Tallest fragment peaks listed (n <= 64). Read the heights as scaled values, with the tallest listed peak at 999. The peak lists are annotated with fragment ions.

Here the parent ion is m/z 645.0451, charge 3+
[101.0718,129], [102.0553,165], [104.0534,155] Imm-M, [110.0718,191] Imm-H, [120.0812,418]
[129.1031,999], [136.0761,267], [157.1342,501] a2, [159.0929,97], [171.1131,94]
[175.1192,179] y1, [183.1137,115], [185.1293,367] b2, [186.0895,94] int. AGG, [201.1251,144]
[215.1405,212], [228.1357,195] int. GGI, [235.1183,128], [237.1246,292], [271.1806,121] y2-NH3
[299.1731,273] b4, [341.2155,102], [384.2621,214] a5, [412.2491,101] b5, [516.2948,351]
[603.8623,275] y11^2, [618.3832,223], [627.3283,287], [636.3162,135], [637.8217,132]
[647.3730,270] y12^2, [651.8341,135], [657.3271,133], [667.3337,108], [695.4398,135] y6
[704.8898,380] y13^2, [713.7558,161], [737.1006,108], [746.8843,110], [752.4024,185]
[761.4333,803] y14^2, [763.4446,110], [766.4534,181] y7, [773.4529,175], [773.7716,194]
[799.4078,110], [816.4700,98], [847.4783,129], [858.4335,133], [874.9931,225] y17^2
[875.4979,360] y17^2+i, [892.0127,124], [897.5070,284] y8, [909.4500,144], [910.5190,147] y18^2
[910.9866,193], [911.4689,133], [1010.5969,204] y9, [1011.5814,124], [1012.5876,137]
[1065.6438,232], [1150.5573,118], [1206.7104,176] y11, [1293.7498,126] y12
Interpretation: LAGGIIDSPVLMAAKAHLR, 0.99
Elemental formula: C86H149N25O23S
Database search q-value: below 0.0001
Stretches of unproven order: P9-V10, A14-L18

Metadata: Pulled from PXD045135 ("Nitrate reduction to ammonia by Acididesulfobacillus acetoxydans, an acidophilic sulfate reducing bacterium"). The sample analysed here came from Acididesulfobacillus acetoxydans. Protein cleavage by trypsin. Spectra from Orbitrap Exploris 480, fragmentation method HCD.